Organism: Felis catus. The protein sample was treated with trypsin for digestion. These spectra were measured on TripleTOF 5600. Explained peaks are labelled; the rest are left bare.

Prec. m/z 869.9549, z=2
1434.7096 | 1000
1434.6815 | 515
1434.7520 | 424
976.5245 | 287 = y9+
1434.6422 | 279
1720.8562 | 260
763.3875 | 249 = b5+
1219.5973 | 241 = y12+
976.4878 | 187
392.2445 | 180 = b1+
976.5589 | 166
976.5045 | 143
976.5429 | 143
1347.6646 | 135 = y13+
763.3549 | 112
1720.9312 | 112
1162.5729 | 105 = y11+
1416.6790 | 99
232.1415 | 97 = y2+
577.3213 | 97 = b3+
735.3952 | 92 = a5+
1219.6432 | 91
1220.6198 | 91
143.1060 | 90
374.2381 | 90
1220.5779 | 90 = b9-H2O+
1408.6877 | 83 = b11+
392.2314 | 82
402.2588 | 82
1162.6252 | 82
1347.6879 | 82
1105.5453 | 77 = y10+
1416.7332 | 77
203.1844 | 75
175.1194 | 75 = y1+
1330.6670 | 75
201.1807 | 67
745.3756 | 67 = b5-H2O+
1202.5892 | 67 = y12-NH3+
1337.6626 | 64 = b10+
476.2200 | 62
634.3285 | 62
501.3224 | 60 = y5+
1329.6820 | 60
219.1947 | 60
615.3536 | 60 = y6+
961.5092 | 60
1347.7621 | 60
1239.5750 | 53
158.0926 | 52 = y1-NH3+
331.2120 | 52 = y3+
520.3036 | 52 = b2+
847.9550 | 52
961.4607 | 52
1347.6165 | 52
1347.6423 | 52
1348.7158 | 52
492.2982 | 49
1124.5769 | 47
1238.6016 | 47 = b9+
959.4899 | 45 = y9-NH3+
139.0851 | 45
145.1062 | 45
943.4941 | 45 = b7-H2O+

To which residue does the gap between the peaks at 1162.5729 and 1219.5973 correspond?
The gap amounts to 57.0244; the matching residue is glycine (G) at residue mass 57.0215.

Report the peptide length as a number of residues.
Number of residues: 14.

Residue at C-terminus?
Arginine, i.e. R.

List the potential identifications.
(itraq8)-SQGGEPTYNVAVGR
How sure: secure, 99%

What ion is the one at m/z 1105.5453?
The ion y10+ gives the peak at m/z 1105.5453; it corresponds to the last 10 residues (EPTYNVAVGR), charge 1+.

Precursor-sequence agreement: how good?
The theoretical m/z is 869.9549, which gives an error of 0.0 ppm.

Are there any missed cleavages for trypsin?
Zero missed sites.